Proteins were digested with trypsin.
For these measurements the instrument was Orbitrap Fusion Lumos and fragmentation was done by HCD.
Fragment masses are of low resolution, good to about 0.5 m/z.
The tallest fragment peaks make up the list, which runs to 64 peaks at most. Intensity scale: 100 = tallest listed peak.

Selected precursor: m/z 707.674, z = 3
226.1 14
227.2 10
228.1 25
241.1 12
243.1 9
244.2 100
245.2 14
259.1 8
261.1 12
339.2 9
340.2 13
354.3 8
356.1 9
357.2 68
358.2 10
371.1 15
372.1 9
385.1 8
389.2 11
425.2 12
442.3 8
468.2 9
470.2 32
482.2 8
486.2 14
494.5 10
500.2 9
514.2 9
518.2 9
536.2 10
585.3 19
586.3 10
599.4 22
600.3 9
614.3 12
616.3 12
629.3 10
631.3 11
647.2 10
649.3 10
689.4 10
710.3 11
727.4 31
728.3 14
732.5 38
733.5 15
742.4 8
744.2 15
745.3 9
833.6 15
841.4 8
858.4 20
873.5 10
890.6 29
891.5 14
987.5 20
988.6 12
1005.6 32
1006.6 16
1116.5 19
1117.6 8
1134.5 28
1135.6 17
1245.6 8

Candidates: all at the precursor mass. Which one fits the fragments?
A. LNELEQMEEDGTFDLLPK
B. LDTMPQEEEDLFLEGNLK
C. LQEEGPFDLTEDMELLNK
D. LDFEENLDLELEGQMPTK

LNELEQMEEDGTFDLLPK, labeled A.

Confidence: high, 99%
Annotated peaks: 244.2: y2; 585.3: y5; 732.5: y6; 833.6: y7; 890.6: y8; 1005.6: y9; 1134.5: y10; 228.1: b2; 599.4: b5; 727.4: b6; 858.4: b7; 1116.5: b9; 616.3: b10(2+); 873.5: y8-NH3; 339.2: b3-H2O; 340.2: b3-NH3; 841.4: b7-NH3; 442.3: a4; 357.2: y3 or b3; 470.2: b4 or y4; 987.5: b8 or y9-H2O; 586.3: y5 isotope; 600.3: b5 isotope; 728.3: b6 isotope; 733.5: y6 isotope; 891.5: y8 isotope; 1006.6: y9 isotope; 1117.6: b9 isotope; 1135.6: y10 isotope